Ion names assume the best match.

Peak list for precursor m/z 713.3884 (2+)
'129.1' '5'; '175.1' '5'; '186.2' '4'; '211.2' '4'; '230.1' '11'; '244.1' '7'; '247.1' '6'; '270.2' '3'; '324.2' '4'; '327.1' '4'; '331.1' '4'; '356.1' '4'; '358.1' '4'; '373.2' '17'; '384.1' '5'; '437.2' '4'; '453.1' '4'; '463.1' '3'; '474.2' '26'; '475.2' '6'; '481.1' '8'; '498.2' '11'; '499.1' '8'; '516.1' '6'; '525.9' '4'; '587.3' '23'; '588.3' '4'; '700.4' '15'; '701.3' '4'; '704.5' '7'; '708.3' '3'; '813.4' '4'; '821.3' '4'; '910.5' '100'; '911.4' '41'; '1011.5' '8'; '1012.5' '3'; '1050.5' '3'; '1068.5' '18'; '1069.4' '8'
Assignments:
m/z 175.1: y(1)
m/z 373.2: y(3)
m/z 474.2: y(4)
m/z 587.3: y(5)
m/z 700.4: y(6)
m/z 813.4: y(7)
m/z 910.5: y(8)
m/z 1011.5: y(9)
m/z 1068.5: y(10)
m/z 230.1: b(3)
m/z 358.1: b(4)
m/z 516.1: b(6)
m/z 356.1: y(3)-NH3
m/z 1050.5: y(10)-H2O
m/z 498.2: b(6)-H2O
m/z 708.3: b(8)-H2O
m/z 821.3: b(9)-H2O
m/z 704.5: precursor-H2O^2+
m/z 475.2: y(4) 13C
m/z 588.3: y(5) 13C
m/z 701.3: y(6) 13C
m/z 911.4: y(8) 13C
m/z 1012.5: y(9) 13C
m/z 1069.4: y(10) 13C
Peptide matches:
- GGDQGTPLIITPTR	0.99
Modified residues: none; Formula: C61H104N18O21; Calculated mass: 1424.7623 Da; Error: -0.1 ppm; Intensity explained: 81%; Bonds covered: 10 of 13; Protein's organism: Drosophila melanogaster; Residues the ladder does not order: G1-D3, P12-T13

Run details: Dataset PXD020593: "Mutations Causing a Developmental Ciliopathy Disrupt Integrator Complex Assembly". The study covers Drosophila melanogaster and Homo sapiens. Sample conditions: strain: S2. Protein cleavage by trypsin. The data come from Orbitrap Fusion. Fragment tolerance: 0.5 m/z.